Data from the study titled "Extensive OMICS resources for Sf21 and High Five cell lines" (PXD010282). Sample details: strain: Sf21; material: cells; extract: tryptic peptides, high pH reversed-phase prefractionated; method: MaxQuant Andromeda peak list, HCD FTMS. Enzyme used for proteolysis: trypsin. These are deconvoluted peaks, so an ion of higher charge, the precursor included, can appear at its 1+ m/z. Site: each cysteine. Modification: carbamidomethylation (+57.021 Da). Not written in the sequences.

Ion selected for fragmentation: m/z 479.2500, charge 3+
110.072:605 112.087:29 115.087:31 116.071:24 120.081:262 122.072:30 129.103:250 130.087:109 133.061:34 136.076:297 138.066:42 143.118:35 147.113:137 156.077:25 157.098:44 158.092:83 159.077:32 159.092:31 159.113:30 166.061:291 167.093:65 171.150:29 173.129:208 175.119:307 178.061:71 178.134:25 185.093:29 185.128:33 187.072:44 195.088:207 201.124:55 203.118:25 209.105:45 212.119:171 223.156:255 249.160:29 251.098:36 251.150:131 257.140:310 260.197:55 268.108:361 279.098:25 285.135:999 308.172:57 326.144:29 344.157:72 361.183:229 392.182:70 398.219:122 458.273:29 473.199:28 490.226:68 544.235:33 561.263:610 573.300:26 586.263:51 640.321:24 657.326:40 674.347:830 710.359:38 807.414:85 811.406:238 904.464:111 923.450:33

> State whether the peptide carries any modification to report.
No, there is none to report.

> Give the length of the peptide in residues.
13 amino acid residues.

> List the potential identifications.
SLPSFPPHDVSPR, probability 98%

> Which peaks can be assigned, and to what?
H immonium = 110.072 | y1+ = 175.119 | F immonium = 120.081 | a2+ = 173.129 | y8+ = 904.464 | y7+ = 807.414 | y1-NH3+ = 158.092 | b2+ = 201.124 | y6+ = 710.359 | R-NH3 immonium = 112.087 | y4+ = 458.273 | y5+ = 573.300

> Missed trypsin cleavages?
None.